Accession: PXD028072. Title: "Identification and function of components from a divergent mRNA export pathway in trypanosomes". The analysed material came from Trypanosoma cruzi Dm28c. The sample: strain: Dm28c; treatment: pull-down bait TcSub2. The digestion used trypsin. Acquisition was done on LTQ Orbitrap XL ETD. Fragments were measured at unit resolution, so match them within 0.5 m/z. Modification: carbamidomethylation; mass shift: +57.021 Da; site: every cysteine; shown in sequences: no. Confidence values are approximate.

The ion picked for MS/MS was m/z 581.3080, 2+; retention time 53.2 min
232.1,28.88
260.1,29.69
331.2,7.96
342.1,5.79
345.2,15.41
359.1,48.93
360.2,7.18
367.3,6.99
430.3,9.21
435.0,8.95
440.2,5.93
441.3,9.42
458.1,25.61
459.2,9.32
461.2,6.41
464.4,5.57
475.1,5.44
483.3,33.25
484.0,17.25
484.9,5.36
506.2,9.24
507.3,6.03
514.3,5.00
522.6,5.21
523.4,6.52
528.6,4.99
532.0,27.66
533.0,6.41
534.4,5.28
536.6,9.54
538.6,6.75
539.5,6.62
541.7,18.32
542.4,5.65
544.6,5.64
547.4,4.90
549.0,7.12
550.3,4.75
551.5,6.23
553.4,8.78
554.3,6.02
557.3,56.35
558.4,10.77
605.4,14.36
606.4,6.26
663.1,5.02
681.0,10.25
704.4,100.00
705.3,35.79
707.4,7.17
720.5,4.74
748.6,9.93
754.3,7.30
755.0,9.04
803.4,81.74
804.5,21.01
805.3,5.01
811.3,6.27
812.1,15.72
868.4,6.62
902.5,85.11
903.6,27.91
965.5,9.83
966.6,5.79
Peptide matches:
  CVVVFPDGIR, probability 99%
PTMs: only the fixed ones | Monoisotopic mass: 1160.6012 Da | Mass error: +0.2 ppm | Share of listed intensity explained: 63% | Stretches of unproven order: C1-V2, P6-D7, G8-R10
Fragment assignments: 232.1: a2 | 260.1: b2 | 331.2: a3 | 345.2: y3 | 359.1: b3 | 360.2: b3 13C | 430.3: a4 | 440.2: b4-H2O | 458.1: b4 | 459.2: b4 13C | 557.3: y5 | 558.4: y5 13C | 605.4: b5 | 606.4: b5 13C | 704.4: y6 | 705.3: y6 13C | 803.4: y7 | 804.5: y7 13C | 902.5: y8 | 903.6: y8 13C